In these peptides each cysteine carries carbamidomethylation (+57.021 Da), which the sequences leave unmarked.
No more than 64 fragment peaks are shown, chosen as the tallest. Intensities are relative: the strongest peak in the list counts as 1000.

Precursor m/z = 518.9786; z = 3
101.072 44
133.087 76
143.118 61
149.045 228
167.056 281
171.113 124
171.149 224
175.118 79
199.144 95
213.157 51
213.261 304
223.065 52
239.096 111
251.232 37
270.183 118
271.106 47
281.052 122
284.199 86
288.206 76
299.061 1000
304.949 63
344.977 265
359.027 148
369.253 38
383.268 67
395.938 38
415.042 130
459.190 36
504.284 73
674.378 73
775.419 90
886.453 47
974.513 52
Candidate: VVAVLVAQTGLSELR (0.99)
Chemical formula: C69H123N19O21
Error: -0.1 ppm
Protein match: Fumarate hydratase class II (fumC, P9WN93)
Organism: Mycobacterium tuberculosis
Residues whose order the peaks leave open: L5-V6, A7-Q8, G10-L11, S12-E13
What each peak is:
a2	171.149
b3	270.183
b2	199.144
y7	775.419
internal AVL	284.199
y1	175.118
y2	288.206
y6	674.378
y4	504.284
internal VAVL	383.268
y9	974.513
y8-NH3	886.453
immonium Q	101.072
b4	369.253

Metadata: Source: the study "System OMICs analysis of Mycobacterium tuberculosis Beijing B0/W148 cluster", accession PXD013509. This sample is of Mycobacterium tuberculosis origin. Cells grown statically in Middlebrook 7H9 with OADC, bead-beating lysis, SDS/DTT, 1D SDS-PAGE, in-gel trypsin digestion (fractionated or total load), C18 cleanup; nano-LC C18 with Q Exactive HF, data-dependent top-25 HCD. Recorded for this sample: material: cells; medium: Middlebrook 7H9 with OADC; extract: whole-cell lysate, in-gel trypsin digest. Protease for the digest: trypsin.